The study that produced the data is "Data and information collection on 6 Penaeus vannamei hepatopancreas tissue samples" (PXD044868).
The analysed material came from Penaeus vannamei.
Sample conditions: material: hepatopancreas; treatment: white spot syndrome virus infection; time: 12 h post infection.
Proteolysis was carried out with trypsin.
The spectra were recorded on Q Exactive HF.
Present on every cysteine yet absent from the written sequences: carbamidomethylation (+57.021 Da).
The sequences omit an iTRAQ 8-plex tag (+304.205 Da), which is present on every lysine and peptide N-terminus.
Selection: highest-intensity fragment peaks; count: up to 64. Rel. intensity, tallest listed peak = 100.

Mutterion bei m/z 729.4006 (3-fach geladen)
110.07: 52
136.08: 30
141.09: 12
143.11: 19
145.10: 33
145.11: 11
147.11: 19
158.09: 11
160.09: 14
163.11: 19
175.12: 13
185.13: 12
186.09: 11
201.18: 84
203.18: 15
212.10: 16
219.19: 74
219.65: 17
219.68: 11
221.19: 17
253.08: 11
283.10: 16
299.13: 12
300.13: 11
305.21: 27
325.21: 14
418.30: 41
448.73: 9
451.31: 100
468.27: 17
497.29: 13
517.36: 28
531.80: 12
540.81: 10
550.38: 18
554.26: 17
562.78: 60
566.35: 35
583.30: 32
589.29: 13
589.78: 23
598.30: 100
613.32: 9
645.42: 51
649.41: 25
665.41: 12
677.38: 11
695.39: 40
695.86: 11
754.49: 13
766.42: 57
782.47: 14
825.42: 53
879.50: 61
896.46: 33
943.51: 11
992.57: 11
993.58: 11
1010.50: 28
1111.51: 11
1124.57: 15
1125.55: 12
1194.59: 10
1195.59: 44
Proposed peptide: LVQHPNSYFMDVK 99%
Modifications: only the fixed ones
Calculated mass: 2185.1815 Da
Explained intensity: 27%
Protein's organism: Penaeus vannamei
Measured neutral mass: 2185.180 Da
Fragment assignments:
| m/z | ion |
|---|---|
| 451.31 | y(1) |
| 550.38 | y(2) |
| 665.41 | y(3) |
| 943.51 | y(5) |
| 418.30 | b(1) |
| 517.36 | b(2) |
| 645.42 | b(3) |
| 782.47 | b(4) |
| 993.58 | b(6) |
| 497.29 | b(6)^2 |
| 540.81 | b(7)^2 |
| 695.86 | b(9)^2 |
| 531.80 | b(7)-H2O^2 |
| 754.49 | a(4) |
| 299.13 | PNS internal |
| 110.07 | H immonium |
| 136.08 | Y immonium |